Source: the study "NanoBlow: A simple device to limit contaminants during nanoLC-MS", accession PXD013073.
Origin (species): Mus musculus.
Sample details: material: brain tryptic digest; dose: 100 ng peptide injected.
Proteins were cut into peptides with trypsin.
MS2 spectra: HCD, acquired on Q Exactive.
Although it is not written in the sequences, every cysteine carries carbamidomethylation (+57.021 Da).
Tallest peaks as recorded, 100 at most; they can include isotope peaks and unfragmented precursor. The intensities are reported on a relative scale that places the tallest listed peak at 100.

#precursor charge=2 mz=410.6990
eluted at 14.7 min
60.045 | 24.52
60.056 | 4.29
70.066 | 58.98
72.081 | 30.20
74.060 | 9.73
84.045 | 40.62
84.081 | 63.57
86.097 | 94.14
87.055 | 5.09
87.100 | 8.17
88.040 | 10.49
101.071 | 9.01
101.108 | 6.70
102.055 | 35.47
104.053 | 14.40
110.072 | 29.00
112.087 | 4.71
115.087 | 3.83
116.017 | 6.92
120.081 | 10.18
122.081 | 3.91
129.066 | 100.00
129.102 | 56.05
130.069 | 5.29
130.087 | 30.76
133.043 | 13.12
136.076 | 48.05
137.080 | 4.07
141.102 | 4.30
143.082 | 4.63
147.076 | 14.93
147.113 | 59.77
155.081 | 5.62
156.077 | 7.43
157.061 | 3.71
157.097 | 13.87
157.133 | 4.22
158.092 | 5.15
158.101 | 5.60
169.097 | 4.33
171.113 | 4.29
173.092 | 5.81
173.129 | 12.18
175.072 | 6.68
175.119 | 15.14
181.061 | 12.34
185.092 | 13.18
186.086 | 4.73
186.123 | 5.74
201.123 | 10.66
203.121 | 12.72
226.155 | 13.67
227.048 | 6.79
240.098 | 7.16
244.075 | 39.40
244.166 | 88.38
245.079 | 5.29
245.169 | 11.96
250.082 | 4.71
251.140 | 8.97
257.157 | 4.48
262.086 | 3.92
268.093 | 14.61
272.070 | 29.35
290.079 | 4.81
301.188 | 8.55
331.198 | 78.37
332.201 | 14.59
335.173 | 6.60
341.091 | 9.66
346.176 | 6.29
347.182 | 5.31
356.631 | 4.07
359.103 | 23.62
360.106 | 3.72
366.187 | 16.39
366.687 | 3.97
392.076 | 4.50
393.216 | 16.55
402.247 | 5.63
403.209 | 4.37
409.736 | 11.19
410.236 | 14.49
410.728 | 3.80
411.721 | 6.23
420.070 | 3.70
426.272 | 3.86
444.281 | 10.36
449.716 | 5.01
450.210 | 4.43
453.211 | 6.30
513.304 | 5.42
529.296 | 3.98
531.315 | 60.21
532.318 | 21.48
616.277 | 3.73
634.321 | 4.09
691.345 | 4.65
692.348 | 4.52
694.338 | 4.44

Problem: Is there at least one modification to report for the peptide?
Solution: No, there is none to report.

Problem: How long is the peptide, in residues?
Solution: A total of 7 residues.

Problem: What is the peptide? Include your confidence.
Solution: ECSLSPK
P(correct): 0.99

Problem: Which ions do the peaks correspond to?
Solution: imm L/I (86.097), y2 (244.166), y3 (331.198), imm K-NH3 (84.081), y5 (531.315), y1 (147.113), imm P (70.066), y1-H2O (129.102), imm E-H2O (84.045), a1 (102.055), y1-NH3 (130.087), b2-H2O (272.070), imm S (60.045), b3-H2O (359.103), y5 isotope (532.318), y3 isotope (332.201), y2-H2O (226.155), imm C(cam) (133.043), y2 isotope (245.169), y4 (444.281), imm L/I isotope (87.100), imm K (101.108), y6 2+ (346.176), y5-H2O (513.304), b2 (290.079), y6 (691.345), y5-H2O 2+ (257.157), a2 (262.086), y4-H2O (426.272), b3-H2O isotope (360.106)

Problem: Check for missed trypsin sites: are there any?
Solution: Missed sites: 0.